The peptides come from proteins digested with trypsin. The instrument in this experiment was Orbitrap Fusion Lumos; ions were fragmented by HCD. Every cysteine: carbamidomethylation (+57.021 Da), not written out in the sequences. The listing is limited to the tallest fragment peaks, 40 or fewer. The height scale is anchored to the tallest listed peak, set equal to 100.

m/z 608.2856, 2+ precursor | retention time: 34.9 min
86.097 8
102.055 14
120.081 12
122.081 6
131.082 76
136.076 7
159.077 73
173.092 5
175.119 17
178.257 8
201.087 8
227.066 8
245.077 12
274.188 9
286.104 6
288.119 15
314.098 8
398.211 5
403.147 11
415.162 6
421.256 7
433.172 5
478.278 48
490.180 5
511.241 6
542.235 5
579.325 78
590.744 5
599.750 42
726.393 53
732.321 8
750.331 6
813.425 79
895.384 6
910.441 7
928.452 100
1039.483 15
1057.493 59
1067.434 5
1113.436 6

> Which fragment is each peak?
{"y1 +R": 175.119, "y2 +V": 274.188, "y3 +F": 421.256, "y4 +G": 478.278, "y5 +T": 579.325, "y6 +F": 726.393, "y7 +S": 813.425, "y8 +D": 928.452, "y9 +E": 1057.493, "b2 +SA": 159.077, "b3 +E": 288.119, "b4 +D": 403.147, "b5 +S": 490.180, "y7-H2O++": 398.211, "y8-H2O": 910.441, "y9-H2O": 1039.483, "a2": 131.082, "int. AE-CO": 173.092, "int. AE": 201.087, "int. ED-H2O": 227.066, "int. ED": 245.077, "immonium E": 102.055, "immonium F": 120.081}

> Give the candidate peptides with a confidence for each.
- SAEDSFTGFVR, 99%

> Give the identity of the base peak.
m/z 928.452 is assigned as y8, that is, the last 8 residues (DSFTGFVR), charge 1+.